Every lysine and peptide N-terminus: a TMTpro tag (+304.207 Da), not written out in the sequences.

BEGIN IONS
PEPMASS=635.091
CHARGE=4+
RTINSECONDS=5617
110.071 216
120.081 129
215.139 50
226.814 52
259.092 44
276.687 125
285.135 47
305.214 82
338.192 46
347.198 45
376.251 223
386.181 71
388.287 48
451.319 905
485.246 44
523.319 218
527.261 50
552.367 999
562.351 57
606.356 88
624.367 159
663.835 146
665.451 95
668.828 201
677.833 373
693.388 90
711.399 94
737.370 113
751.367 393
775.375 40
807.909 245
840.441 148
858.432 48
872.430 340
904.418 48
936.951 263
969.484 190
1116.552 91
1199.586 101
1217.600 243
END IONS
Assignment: AFTSEEFTHFLEELTK [99%]
Intensity explained: 90% | Cleavages seen: 15 of 15 | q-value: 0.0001 | Precursor neutral mass: 2536.335 Da | Residues the ladder does not order: none
Labelled peaks:
451.319: y1+
552.367: y2+
276.687: y2++
665.451: y3+
376.251: b1+
523.319: b2+
624.367: b3+
711.399: b4+
840.441: b5+
969.484: b6+
1116.552: b7+
1217.600: b8+
677.833: b9++
751.367: b10++
807.909: b11++
872.430: b12++
936.951: b13++
606.356: b3-H2O+
693.388: b4-H2O+
1199.586: b8-H2O+
668.828: b9-H2O++
215.139: int LT
259.092: int EE
285.135: int HF
386.181: int FTH
527.261: int HFLE
110.071: immonium H
120.081: immonium F
305.214: whole tag

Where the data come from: Proteolytic enzyme: trypsin. Mass spectrometer: Orbitrap Fusion Lumos.